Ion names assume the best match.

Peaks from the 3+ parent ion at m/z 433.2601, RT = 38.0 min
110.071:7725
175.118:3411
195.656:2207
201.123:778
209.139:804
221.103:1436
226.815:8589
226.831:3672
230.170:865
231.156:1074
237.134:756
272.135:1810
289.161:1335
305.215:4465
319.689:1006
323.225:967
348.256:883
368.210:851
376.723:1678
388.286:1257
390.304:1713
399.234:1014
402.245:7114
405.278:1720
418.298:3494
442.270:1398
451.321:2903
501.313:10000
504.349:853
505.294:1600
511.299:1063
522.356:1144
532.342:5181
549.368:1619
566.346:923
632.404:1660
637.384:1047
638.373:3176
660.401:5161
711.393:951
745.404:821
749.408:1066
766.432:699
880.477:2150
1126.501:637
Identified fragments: {"y1+": 175.12, "y2+": 289.16, "y3+": 402.25, "y4+": 501.31, "y5+": 638.37, "y5++": 319.69, "y6+": 766.43, "y7+": 880.48, "b1+": 418.30, "b2+": 532.34, "b3+": 660.40, "b4++": 399.23, "y2-NH3+": 272.14, "y6-NH3+": 749.41, "a1+": 390.30, "a2+": 504.35, "a3+": 632.40, "HV-CO internal": 209.14, "HV internal": 237.13, "imm. H": 110.07, "whole tag": 305.22}
Sequences that fit:
- (tmtpro)-INQHVINR: 0.99
Modified residues: a TMTpro tag on the N-terminus
Monoisotopic mass: 1296.7587 Da
Explained intensity: 62%
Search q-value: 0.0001
Measured neutral mass: 1296.758 Da

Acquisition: Proteolytic enzyme: trypsin. Acquisition instrument: Orbitrap Fusion Lumos.